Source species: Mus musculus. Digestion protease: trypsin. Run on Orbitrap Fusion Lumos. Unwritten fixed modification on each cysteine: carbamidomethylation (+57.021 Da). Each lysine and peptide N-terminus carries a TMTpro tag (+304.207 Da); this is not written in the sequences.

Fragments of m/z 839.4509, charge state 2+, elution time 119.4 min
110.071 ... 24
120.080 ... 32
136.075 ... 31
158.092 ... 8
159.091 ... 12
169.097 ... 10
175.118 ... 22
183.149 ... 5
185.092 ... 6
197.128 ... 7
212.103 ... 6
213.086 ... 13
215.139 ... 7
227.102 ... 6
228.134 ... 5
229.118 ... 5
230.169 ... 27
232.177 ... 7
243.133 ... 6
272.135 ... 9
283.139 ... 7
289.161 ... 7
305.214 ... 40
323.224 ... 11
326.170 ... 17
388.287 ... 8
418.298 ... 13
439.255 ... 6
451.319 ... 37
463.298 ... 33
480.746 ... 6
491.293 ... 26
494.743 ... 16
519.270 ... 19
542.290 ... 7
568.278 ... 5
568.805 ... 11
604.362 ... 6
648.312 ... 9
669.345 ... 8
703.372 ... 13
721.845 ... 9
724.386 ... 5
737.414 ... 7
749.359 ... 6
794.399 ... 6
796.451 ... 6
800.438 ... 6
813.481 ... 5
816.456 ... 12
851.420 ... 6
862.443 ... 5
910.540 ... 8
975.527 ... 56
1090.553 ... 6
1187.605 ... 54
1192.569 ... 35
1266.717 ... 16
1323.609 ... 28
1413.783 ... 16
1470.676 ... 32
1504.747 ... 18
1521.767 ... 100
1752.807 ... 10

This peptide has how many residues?
Residue count: 11.

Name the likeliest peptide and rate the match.
1) WPDLLTEMVNR [99%]

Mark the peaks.
975.53: y8; 1187.61: y10; 305.21: cleaved tag; 463.30: a1; 491.29: b1; 175.12: y1; 519.27: y4; 326.17: internal PDL; 703.37: b3; 816.46: b4; 159.09: imm. W; 648.31: y5; 272.14: y2-NH3; 158.09: y1-NH3; 669.35: internal PDLLTE; 289.16: y2; 439.26: internal PDLL; 749.36: y6; 1090.55: y9; 862.44: y7
Likely co-fragmented peptide: GYGPDGHFGMFPANYVELIE, 3+, precursor 839.74. Ions: 794.40: b5; 851.42: b6; 1192.57: b9; 1323.61: b10; 1470.68: b11; 1752.81: b14